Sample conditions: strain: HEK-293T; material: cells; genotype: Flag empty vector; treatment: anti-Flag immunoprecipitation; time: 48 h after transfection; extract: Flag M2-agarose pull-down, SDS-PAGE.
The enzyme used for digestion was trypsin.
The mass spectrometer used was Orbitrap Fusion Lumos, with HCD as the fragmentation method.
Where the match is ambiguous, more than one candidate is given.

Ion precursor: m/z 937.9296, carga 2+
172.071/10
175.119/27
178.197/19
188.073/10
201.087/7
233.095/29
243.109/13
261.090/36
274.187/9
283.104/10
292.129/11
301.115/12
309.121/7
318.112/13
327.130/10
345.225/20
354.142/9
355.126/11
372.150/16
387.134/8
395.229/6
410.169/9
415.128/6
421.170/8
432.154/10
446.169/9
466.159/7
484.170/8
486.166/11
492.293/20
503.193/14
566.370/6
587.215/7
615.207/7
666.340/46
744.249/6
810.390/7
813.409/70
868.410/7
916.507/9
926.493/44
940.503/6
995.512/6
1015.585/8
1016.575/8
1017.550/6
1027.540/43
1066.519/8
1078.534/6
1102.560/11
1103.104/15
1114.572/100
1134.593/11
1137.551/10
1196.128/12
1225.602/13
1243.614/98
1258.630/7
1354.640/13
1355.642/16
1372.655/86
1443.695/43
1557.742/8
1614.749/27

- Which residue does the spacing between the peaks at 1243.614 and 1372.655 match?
  Taking the difference yields 129.041, in agreement with glutamate (E), residue mass 129.043.

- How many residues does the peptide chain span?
  The peptide has 16 residues.

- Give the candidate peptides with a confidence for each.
  MEGNAEESTLFC(pam)FAVR [fairly high]

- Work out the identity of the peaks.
  175.119: y1 | 274.187: y2 | 345.225: y3 | 492.293: y4 | 666.340: y5 | 813.409: y6 | 926.493: y7 | 1027.540: y8 | 1114.572: y9 | 1243.614: y10 | 1372.655: y11 | 1443.695: y12 | 1557.742: y13 | 1614.749: y14 | 261.090: b2 | 318.112: b3 | 432.154: b4 | 503.193: b5 | 1225.602: y10-H2O | 1354.640: y11-H2O | 1355.642: y11-NH3 | 415.128: b4-NH3 | 486.166: b5-NH3 | 615.207: b6-NH3 | 744.249: b7-NH3 | 233.095: a2 | 172.071: int GN | 201.087: int AE | 243.109: int GNA | 283.104: int EGN-H2O | 301.115: int EGN | 372.150: int EGNA

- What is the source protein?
  Clathrin heavy chain 1 (CLTC, Q00610), residues 206 to 221.

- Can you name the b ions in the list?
  b2, b3, b4 and b5.

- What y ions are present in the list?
  y1, y2, y3, y4, y5, y6, y7, y8, y9, y10, y11, y12, y13 and y14.

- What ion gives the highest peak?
  It is y9 at m/z 1114.572: the last 9 residues (STLFCFAVR), charge 1+.